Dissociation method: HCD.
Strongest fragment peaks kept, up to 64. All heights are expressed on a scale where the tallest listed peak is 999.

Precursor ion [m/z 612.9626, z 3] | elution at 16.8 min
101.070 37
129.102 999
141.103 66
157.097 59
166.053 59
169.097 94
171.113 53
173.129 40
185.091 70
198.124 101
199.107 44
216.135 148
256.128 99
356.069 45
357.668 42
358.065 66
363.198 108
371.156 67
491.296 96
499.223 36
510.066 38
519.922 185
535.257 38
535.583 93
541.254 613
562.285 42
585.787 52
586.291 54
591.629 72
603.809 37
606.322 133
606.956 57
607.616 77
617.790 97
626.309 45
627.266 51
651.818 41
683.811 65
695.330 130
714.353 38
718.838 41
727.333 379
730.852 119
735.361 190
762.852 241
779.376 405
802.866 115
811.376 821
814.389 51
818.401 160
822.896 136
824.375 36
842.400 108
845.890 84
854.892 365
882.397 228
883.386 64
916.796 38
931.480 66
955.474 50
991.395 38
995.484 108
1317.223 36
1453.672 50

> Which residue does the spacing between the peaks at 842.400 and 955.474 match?
The residue mass of leucine or isoleucine (L/I) is 113.084, which matches the gap of 113.074.

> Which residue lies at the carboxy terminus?
R, arginine.

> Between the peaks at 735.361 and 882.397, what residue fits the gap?
Here the gap is 147.036, a match for methionine (M) with oxidation with its residue mass of 147.035.

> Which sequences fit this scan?
KSPASDQQLM[+15.9949]EDKTSR 0.99

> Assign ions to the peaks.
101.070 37 imm. Q
129.102 999 unassigned
141.103 66 int(PA-CO)
157.097 59 b3^2
166.053 59 unassigned
169.097 94 int(PA)
171.113 53 unassigned
173.129 40 unassigned
185.091 70 int(SP)
198.124 101 b2-H2O
199.107 44 b2-NH3
216.135 148 b2
256.128 99 int(SPA)
356.069 45 unassigned
357.668 42 b7^2
358.065 66 unassigned
363.198 108 y3
371.156 67 int(PASD)
491.296 96 y4
499.223 36 unassigned
510.066 38 unassigned
519.922 185 unassigned
535.257 38 unassigned
535.583 93 unassigned
541.254 613 y14^3
562.285 42 y9^2
585.787 52 unassigned
586.291 54 b6
591.629 72 p-CH4SO^3
603.809 37 unassigned
606.322 133 y5
606.956 57 p-H2O^3
607.616 77 unassigned
617.790 97 y10-NH3^2
626.309 45 y10^2
627.266 51 unassigned
651.818 41 y11-CH4SO^2
683.811 65 y11^2
695.330 130 y12-CH4SO^2
714.353 38 b7
718.838 41 unassigned
727.333 379 y12^2
730.852 119 y13-CH4SO^2
735.361 190 y6
762.852 241 y13^2
779.376 405 b14-H2O^2
802.866 115 y14-NH3^2
811.376 821 y14^2
814.389 51 unassigned
818.401 160 y7-CH4SO
822.896 136 b15-H2O^2
824.375 36 b8-H2O
842.400 108 b8
845.890 84 y15-H2O^2
854.892 365 y15^2
882.397 228 y7
883.386 64 unassigned
916.796 38 unassigned
931.480 66 y8-CH4SO
955.474 50 b9
991.395 38 unassigned
995.484 108 y8
1317.223 36 unassigned
1453.672 50 y12